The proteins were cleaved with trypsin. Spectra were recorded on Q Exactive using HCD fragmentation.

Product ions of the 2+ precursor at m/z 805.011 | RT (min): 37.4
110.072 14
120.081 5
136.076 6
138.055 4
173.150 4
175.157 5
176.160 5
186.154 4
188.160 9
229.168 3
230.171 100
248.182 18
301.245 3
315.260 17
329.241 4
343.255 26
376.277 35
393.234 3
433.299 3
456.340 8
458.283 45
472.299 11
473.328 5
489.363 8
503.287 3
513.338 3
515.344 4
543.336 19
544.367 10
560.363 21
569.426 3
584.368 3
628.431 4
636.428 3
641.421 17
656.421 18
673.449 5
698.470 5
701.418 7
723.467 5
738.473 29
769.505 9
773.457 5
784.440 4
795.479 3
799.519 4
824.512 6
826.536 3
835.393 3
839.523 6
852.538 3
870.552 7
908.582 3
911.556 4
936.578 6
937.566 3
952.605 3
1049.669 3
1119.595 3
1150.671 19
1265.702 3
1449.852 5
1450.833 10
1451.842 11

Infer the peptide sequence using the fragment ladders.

Precursor: m/z 805.011; charge: 2+; neutral mass: 1608.007 Da.

From the C-terminus, the y series, with water plus one proton (19.018) as its origin:
y1 376.277: +357.259 = K(+229.16)
y3 560.363: +184.086 = a gap, perhaps P + S
y4 673.449: +113.086 = L/I
y6 911.556: +238.107 = a gap, perhaps H + T
From: last y ion; to: whole peptide (MH+); difference: 697.46 = unidentified residues

b ladder, starting at 1.007 for a proton, read from the N-terminus:
b1 343.255: +342.248 = L/I with the terminal +229.16
b2 456.340: +113.085 = L/I
b3 569.426: +113.086 = L/I
b4 698.470: +129.044 = E
b5 799.519: +101.049 = T
b6 936.578: +137.059 = H
b7 1049.669: +113.091 = L/I
Gap between the last b ion and the whole peptide (MH+, less water): 541.34 = unidentified residues

What the steps support is [TMT6plex]-LLLETHL[184.086 Da]K[TMT6plex]; they leave the rest open. Each L may be isoleucine.

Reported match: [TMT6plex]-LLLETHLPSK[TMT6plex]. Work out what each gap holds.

184.086 Da is PS, whose residues add up to 184.085.
Total: 1608.002 Da calculated, 1608.007 Da from the precursor.

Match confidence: probable
Ion assignments:
mz,ion
110.072,immonium H
230.171,tag ion
315.260,a(1)+
343.255,b(1)+
376.277,y(1)+
456.340,b(2)+
543.336,y(3)-NH3+
560.363,y(3)+
569.426,b(3)+
656.421,y(4)-NH3+
673.449,y(4)+
698.470,b(4)+
799.519,b(5)+
908.582,a(6)+
911.556,y(6)+
936.578,b(6)+
1049.669,b(7)+
Likely also present: [TMT6plex]-LDPTQTSFLK[TMT6plex]/2 at m/z 804.47, with b(2)+ 458.283, y(2)+ 489.363, y(3)+ 636.428, y(4)+ 723.467, b(5)+ 784.440, y(5)+ 824.512, b(8)+ 1119.595, y(8)+ 1150.671, y(9)+ 1265.702